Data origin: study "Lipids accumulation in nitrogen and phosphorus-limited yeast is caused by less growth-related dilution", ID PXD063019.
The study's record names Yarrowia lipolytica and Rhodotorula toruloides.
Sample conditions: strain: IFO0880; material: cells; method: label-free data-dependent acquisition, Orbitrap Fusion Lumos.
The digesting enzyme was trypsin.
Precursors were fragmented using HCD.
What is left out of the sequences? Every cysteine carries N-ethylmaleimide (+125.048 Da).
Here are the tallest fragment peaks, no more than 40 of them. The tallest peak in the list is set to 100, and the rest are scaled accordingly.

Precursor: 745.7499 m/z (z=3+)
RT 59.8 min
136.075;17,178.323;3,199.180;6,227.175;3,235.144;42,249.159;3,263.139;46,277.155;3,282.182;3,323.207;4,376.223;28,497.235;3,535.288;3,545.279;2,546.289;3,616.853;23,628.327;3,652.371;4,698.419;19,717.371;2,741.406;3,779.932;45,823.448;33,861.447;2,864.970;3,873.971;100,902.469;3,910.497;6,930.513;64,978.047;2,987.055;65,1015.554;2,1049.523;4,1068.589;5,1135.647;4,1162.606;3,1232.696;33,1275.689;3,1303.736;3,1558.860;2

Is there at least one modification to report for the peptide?
Modifications to report: none.

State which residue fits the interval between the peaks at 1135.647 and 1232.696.
Gap of 97.049 observed, consistent with residue mass 97.053 for proline (P).

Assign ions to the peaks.
698.42 is y7+; 910.50 is y9+ +PD; 1135.65 is y11+ +PK; 1232.70 is y12+ +P; 616.85 is y12++; 1303.74 is y13+ +A; 652.37 is y13++; 1558.86 is y16+ +PAS; 779.93 is y16++; 823.45 is y17++ +S; 873.97 is y18++ +T; 930.51 is y19++ +I; 987.06 is y20++ +L; 1068.59 is y21++ +Y; 263.14 is b2+ +VY; 376.22 is b3+ +L; 864.97 is y18-H2O++; 978.05 is y20-H2O++; 235.14 is a2+; 199.18 is int. LI-CO; 227.18 is int. LI; 249.16 is int. YL-CO; 277.16 is int. YL; 323.21 is int. PPK; 535.29 is int. PPKPD; 136.08 is immonium Y

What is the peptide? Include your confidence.
VYLITSPASAPPKPDPAAQLAK
Assignment confidence: 0.99

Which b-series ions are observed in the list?
b2 and b3.

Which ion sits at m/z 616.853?
The peak at m/z 616.853 is assigned to y12++, which represents the last 12 residues (PPKPDPAAQLAK), charge 2+.